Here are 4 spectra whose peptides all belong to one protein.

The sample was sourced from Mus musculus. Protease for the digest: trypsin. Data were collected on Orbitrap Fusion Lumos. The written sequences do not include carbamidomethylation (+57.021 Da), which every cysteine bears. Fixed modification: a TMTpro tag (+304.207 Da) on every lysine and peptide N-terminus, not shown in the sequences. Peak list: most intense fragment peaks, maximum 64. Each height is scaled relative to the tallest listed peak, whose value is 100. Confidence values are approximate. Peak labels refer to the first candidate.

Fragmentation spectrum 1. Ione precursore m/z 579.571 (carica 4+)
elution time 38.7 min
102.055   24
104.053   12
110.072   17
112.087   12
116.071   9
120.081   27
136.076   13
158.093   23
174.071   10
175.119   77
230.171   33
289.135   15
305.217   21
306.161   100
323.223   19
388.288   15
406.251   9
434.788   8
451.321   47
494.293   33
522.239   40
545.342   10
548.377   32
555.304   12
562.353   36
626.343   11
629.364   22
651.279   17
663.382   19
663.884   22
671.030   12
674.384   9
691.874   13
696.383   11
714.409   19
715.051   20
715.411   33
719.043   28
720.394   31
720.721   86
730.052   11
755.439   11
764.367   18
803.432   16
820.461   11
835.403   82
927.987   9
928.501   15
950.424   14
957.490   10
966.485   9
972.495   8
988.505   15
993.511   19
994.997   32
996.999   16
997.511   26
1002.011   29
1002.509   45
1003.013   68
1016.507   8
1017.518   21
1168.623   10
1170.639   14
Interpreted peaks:
175.119 → y1 +R
306.161 → y2 +M
522.239 → y4 +SE
651.279 → y5 +E
764.367 → y6 +L
835.403 → y7 +A
950.424 → y8 +D
691.874 → y9^2+ +K
562.353 → b2 +TR
820.461 → b4 +EE
494.293 → b7^3+ +LKD
158.093 → y1-NH3
289.135 → y2-NH3
545.342 → b2-NH3
674.384 → b3-NH3
803.432 → b4-NH3
102.055 → immonium E
104.053 → immonium M
112.087 → immonium R-NH3
305.217 → whole tag
Best candidate: TREELKDALESEMR (near certain, 99%)

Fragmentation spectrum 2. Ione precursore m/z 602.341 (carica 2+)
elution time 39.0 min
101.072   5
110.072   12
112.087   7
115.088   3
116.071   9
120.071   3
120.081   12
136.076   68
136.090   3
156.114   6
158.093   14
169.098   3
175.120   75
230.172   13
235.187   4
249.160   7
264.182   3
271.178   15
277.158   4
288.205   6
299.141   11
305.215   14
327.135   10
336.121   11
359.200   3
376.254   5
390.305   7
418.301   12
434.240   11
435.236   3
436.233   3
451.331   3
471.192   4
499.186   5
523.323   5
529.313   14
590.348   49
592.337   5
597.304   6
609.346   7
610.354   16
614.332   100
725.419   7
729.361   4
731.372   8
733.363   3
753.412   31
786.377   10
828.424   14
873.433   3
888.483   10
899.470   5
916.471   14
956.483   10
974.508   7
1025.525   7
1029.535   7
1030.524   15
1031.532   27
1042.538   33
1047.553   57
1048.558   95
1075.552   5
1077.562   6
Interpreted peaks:
175.120 → y1 +R
288.205 → y2 +L
614.332 → y4 +YY
729.361 → y5 +D
786.377 → y6 +G
418.301 → b1 +I
590.348 → b3 +GD
753.412 → b4 +Y
916.471 → b5 +Y
158.093 → y1-NH3
271.178 → y2-NH3
434.240 → y3-NH3
597.304 → y4-NH3
390.305 → a1
725.419 → a4
888.483 → a5
249.160 → internal YL-CO
277.158 → internal YL
299.141 → internal YY-CO
327.135 → internal YY
336.121 → internal GDY
499.186 → internal GDYY
112.087 → immonium R-NH3
136.076 → immonium Y
305.215 → whole tag
Best candidate: IGDYYLR (near certain, 99%)
Likely also present: AFSIQGAPSDSGPLR, charge 3, m/z 603.00; its peaks: b2 523.323, y5 529.313, b3 610.354, y7 731.372, y8 828.424, y10 956.483

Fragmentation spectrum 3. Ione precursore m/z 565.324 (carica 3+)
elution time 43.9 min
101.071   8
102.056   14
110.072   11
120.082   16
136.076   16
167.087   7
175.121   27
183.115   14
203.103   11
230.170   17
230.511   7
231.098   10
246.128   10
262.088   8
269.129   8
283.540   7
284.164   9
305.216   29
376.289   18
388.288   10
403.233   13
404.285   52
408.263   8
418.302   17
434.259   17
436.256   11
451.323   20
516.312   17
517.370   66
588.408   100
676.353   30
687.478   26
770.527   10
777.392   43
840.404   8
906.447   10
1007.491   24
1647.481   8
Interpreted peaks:
175.121 → y1 +R
403.233 → y3 +VE
516.312 → y4 +L
676.353 → y5 +C
777.392 → y6 +T
906.447 → y7 +E
1007.491 → y8 +T
404.285 → b1 +V
517.370 → b2 +L
588.408 → b3 +A
687.478 → b4 +V
376.289 → a1
203.103 → internal TE-CO
231.098 → internal TE
262.088 → internal TC
102.056 → immonium E
305.216 → whole tag
Best candidate: VLAVTETCLVER (near certain, 99%)

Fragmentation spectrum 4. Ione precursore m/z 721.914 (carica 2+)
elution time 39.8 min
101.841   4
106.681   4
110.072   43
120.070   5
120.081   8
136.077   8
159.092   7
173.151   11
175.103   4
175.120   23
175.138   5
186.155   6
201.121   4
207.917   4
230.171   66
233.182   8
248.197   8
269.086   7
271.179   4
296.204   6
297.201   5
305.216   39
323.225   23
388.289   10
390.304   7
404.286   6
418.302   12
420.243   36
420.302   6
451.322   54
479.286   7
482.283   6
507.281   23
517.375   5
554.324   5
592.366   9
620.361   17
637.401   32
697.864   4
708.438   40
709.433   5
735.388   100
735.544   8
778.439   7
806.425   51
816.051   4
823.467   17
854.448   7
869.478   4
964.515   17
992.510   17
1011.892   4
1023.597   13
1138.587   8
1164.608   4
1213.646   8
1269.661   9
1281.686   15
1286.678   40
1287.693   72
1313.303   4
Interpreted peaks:
451.322 → y1 +K
637.401 → y2 +W
708.438 → y3 +A
823.467 → y4 +D
420.243 → b1 +D
507.281 → b2 +S
620.361 → b3 +L
735.388 → b4 +D
806.425 → b5 +A
992.510 → b6 +W
479.286 → a2
592.366 → a3
964.515 → a6
159.092 → immonium W
305.216 → whole tag
Best candidate: DSLDAWK (near certain, 99%)

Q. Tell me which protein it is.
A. DnaJ heat shock protein family (Hsp40) member C13 (Dnajc13, D4AFX7).